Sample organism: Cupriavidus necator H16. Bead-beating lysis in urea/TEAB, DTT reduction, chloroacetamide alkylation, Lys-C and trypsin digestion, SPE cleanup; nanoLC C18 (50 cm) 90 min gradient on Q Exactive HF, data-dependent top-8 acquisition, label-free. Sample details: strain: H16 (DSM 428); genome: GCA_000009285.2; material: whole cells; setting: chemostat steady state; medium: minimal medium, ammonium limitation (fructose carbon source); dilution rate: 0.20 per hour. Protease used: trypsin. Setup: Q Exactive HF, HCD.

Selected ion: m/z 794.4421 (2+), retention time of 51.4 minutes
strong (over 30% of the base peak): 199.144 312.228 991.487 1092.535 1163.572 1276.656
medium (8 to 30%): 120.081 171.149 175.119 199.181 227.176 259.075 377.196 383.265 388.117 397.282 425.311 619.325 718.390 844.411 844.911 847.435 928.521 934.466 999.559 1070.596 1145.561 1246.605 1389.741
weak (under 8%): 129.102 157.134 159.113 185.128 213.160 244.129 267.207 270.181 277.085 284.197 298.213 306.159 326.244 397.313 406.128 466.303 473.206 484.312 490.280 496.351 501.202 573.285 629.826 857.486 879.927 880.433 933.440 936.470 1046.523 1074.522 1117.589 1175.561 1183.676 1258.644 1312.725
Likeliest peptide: VVLIATGSEVEIAMR
Confidence in the match: 99%
PTMs: none
Theoretical neutral mass: 1586.8702 Da
Error: -0.3 ppm
Backbone bonds with an ion: 13 of 14
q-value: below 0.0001
Neutral mass: 1586.870 Da
Order taken from the database: none
Annotated peaks: [(157.134, "internal IA-CO"), (171.149, "a2"), (175.119, "y1"), (185.128, "internal IA"), (199.144, "b2"), (199.181, "internal LI-CO"), (213.160, "internal VL"), (227.176, "internal LI"), (298.213, "internal LIA"), (306.159, "y2"), (312.228, "b3"), (326.244, "internal VLI"), (377.196, "y3"), (397.282, "internal VLIA"), (425.311, "b4"), (490.280, "y4"), (496.351, "b5"), (573.285, "y11-H2O++"), (619.325, "y5"), (629.826, "y12-H2O++"), (718.390, "y6"), (847.435, "y7"), (934.466, "y8"), (991.487, "y9"), (1074.522, "y10-H2O"), (1092.535, "y10"), (1145.561, "y11-H2O"), (1163.572, "y11"), (1258.644, "y12-H2O"), (1276.656, "y12"), (1389.741, "y13")]
Probably mixed in: SVGVAEIDWQSLER, charge 2, m/z 794.90; its peaks: b3 244.129, y7 933.440, y8 1046.523, y9 1175.561, y10 1246.605